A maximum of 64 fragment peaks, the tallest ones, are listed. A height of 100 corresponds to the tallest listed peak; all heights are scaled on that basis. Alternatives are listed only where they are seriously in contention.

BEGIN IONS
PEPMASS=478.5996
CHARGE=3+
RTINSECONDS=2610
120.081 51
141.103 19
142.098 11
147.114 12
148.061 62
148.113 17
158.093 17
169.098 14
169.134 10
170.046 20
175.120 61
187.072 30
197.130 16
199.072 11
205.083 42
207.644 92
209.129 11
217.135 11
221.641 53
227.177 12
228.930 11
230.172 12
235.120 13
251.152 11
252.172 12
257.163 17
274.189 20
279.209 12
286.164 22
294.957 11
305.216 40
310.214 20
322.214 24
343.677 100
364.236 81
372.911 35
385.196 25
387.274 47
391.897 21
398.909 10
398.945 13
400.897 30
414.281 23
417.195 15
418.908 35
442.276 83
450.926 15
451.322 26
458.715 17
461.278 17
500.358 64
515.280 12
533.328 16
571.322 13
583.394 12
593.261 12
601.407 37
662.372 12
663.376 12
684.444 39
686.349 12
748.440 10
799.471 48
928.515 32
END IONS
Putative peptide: [+304.2071]-HEDM[+15.9949]TLLVR (confident, 99%)
Molecular formula: C55[13C]7H105N15[15N]2O19S; Error: +7.0 ppm; Intensity explained: 46%; Backbone bonds with an ion: 8 of 8; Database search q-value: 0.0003; Organism: Mus musculus; Measured neutral mass: 1432.777 Da; Order not shown by the fragments: none
Annotation:
158.09 y1-NH3
175.12 y1
221.64 b1++
257.16 y2-NH3
274.19 y2
286.16 b2++
305.22 intact tag
343.68 b3++
387.27 y3
414.28 a1
417.20 b4++
442.28 b1
458.72 b5-H2O++
500.36 y4
571.32 b2
583.39 y5-H2O
601.41 y5
684.44 y6-CH4SO
686.35 b3
748.44 y6
799.47 y7-CH4SO
928.52 y8-CH4SO

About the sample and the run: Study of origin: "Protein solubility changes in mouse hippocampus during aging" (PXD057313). Organism: Mus musculus. Peptides were produced with trypsin as the protease. Mass spectrometer: Orbitrap Exploris 480. Fragmentation method: HCD.